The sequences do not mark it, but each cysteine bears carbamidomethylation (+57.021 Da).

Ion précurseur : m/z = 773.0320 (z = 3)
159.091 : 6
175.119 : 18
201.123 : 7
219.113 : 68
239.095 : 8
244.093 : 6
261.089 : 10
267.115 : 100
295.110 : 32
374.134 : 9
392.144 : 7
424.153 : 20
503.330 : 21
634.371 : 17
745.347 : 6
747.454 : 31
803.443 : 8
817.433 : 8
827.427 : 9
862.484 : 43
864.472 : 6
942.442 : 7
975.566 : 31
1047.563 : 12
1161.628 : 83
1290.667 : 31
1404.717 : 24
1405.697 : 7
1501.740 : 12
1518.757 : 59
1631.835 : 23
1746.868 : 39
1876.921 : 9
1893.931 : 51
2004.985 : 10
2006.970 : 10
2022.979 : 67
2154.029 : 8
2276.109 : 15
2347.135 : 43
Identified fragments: y1 +R at 175.119; y4 +SLK at 503.330; y5 +M at 634.371; y6 +L at 747.454; y7 +D at 862.484; y8 +I at 975.566; y10 +GE at 1161.628; y11 +E at 1290.667; y12 +N at 1404.717; y13 +N at 1518.757; y14 +L at 1631.835; y15 +D at 1746.868; y16 +F at 1893.931; y17 +E at 2022.979; y18 +M at 2154.029; b2 +YM at 295.110; b3 +E at 424.153; y13-NH3 at 1501.740; y16-NH3 at 1876.921; y17-H2O at 2004.985; a2 at 267.115; internal SL at 201.123; internal NE at 244.093; internal ME at 261.089; internal EFD-H2O at 374.134; internal EFD at 392.144
Rank 1: YMEFDLNNEGEIDLMSLKR
Match confidence: high, 99%
Lower-ranked matches: none close
Formula: C100H157N25O34S2; Precursor mass error: -1.1 ppm; Share of listed intensity explained: 78%; Cleavages seen: 15 of 18; From protein: Allograft inflammatory factor 1-like (AIF1L, Q9BQI0); Location: 56-74; Species: Homo sapiens; Neutral mass: 2316.074 Da; Order not shown by the fragments: G10-E11, S16-K18

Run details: Sample from Homo sapiens. Sample conditions: material: kidney glomeruli (laser-microdissected, FFPE biopsy); clinical group: membranous nephropathy. The proteins had been digested by trypsin. Analysis was carried out on Q Exactive.